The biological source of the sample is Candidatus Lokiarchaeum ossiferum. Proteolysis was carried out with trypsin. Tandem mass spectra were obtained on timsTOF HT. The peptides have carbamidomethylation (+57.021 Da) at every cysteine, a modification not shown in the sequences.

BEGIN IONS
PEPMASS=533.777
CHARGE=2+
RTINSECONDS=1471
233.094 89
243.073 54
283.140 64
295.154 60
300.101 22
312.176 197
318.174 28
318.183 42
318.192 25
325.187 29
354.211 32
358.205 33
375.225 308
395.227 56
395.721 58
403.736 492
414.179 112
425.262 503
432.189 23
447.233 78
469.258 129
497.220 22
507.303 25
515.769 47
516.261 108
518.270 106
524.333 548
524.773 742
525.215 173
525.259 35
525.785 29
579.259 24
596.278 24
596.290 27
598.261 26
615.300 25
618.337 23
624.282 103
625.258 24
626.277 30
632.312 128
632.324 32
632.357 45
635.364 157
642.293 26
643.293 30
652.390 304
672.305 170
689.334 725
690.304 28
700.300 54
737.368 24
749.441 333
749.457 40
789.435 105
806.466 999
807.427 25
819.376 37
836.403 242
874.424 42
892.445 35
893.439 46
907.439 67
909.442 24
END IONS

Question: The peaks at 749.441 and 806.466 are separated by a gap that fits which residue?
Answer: Subtraction gives 57.025, which matches the residue mass of glycine (G) (57.021).

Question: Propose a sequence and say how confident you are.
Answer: EMGPQVIHR, 0.99

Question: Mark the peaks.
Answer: y2 = 312.176; y3 = 425.262; y4 = 524.333; y5 = 652.390; y6 = 749.441; y6++ = 375.225; y7 = 806.466; y7++ = 403.736; y8++ = 469.258; b6 = 642.293; b8 = 892.445; y2-NH3 = 295.154; y4-NH3 = 507.303; y5-NH3 = 635.364; y5-NH3++ = 318.183; y7-NH3 = 789.435; y7-NH3++ = 395.227; b3-H2O = 300.101; b5-H2O = 525.215; b6-H2O = 624.282; b6-NH3 = 625.258; b7-H2O = 737.368; b8-H2O = 874.424; a2 = 233.094; prec-H2O++ = 524.773; prec-NH3++ = 525.259; internal GPQ = 283.140; internal PQV = 325.187; internal MGPQ = 414.179

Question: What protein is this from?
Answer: Actin, cytoplasmic 2 (NEF87_003313, A0ABY6HUK8), residues 367 to 375.